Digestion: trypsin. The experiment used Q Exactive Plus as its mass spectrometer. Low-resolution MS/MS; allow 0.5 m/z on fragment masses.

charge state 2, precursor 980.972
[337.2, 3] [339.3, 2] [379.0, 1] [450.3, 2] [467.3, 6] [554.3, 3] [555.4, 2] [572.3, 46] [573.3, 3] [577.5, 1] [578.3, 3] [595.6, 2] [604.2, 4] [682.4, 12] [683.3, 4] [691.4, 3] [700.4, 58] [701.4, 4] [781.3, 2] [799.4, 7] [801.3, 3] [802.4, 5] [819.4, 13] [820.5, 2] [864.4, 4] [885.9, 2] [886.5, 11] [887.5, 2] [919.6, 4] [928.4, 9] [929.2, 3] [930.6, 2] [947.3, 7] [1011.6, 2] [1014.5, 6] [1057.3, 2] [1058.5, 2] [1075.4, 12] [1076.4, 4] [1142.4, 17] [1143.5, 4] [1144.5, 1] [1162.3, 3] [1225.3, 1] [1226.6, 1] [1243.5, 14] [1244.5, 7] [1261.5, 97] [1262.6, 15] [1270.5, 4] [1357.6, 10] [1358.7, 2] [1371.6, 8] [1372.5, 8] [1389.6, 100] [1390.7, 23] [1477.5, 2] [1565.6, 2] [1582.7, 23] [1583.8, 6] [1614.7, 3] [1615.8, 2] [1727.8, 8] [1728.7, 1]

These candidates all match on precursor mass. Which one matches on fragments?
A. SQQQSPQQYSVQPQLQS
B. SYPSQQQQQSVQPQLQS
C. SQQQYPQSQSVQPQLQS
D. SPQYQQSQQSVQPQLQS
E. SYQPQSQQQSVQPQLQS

The answer is E.

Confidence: 99%
Interpreted peaks:
y5 572.3
y6 700.4
y7 799.4
y8 886.5
y9 1014.5
y10 1142.4
y11 1270.5
y12 1357.6
y14 1582.7
b5 604.2
b6 691.4
b7 819.4
b8 947.3
b9 1075.4
b11 1261.5
b12 1389.6
b14 1614.7
b15 1727.8
y5-H2O 554.3
y6-H2O 682.4
y7-H2O 781.3
b7-H2O 801.3
b7-NH3 802.4
b9-H2O 1057.3
b11-H2O 1243.5
b12-H2O 1371.6
y5 isotope 573.3
y6 isotope 701.4
b7 isotope 820.5
y8 isotope 887.5
b9 isotope 1076.4
y10 isotope 1143.5
b11 isotope 1262.6
y12 isotope 1358.7
b12 isotope 1390.7
y14 isotope 1583.8
b14 isotope 1615.8
b15 isotope 1728.7